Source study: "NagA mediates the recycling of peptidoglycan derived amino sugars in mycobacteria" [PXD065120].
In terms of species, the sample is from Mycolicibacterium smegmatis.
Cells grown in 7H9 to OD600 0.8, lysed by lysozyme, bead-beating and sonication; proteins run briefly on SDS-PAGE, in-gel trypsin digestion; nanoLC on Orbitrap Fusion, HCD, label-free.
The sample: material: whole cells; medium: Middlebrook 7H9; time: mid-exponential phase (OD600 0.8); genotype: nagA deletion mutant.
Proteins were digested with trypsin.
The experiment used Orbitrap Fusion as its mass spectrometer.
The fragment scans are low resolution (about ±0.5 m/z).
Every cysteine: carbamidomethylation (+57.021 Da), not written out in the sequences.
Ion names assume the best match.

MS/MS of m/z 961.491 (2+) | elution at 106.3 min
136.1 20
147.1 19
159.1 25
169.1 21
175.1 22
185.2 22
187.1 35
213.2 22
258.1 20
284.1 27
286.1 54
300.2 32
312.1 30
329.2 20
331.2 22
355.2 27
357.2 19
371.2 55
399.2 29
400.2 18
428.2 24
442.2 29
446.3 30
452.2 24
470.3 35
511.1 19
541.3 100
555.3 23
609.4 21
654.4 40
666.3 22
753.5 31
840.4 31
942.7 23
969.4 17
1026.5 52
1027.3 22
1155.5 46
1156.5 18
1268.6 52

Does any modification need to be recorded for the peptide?
The answer is no.

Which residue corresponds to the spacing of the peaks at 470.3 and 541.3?
The two peaks differ by 71.0; this matches alanine (A), residue mass 71.0.

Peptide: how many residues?
It has 19 residues.

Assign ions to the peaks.
147.1 = y1 +K, 331.2 = y3 +LA, 446.3 = y4 +D, 609.4 = y5 +Y, 666.3 = y6 +G, 753.5 = y7 +S, 840.4 = y8 +S, 969.4 = y9 +E, 1026.5 = y10 +G, 1155.5 = y11 +E, 1268.6 = y12 +L, 187.1 = b2 +DA, 286.1 = b3 +V, 399.2 = b4 +L, 470.3 = b5 +A, 541.3 = b6 +A, 654.4 = b7 +L, 428.2 = y4-H2O, 169.1 = b2-H2O, 452.2 = b5-H2O, 159.1 = a2, 258.1 = a3, 371.2 = a4, 442.2 = a5, 136.1 = imm(Y), 1027.3 = y10 M+1, 1156.5 = y11 M+1

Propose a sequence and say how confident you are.
DAVLAALLEGESSGYDLAK
Match probability: 99%

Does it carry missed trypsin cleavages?
The peptide contains none.

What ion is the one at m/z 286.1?
The identity of the m/z 286.1 peak is b3: the first 3 residues (DAV), charge 1+.